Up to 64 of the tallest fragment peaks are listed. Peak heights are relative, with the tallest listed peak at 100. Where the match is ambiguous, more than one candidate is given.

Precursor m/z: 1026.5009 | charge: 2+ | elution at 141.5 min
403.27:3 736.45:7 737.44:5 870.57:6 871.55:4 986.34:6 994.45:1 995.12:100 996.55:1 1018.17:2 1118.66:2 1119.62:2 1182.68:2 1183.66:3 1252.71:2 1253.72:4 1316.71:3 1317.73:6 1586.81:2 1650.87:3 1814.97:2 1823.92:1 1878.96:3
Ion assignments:
m/z 403.27: y(3)
m/z 736.45: y(6)
m/z 1182.68: y(10)
m/z 870.57: b(7)
m/z 1316.71: b(11)
m/z 1183.66: b(10)-H2O
m/z 871.55: b(7) isotope
Peptide: [TMT6plex]-PAGSVNDM[Oxidation]ALDAFDLDR 60%
Measured neutral mass: 2050.987 Da

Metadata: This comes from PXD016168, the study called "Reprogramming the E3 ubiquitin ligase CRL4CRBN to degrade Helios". The sample comes from Homo sapiens. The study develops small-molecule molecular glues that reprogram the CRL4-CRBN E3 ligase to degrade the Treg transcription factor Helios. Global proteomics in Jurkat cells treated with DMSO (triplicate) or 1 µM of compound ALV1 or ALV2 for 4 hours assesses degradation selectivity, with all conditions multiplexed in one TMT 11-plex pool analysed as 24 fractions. The sample: run type: fraction series; strain: Jurkat; material: cells; health: T-cell acute lymphoblastic leukemia cell line; time: 4 hours; tmt channels: vehicle (DMSO) x3, ALV1 1 µM, ALV2 1 µM; fraction: 19. Digestion was done with trypsin. Mass spectrometer: Orbitrap Fusion Lumos. Fragmentation method: CID. Fragment m/z values are accurate only to about 0.5.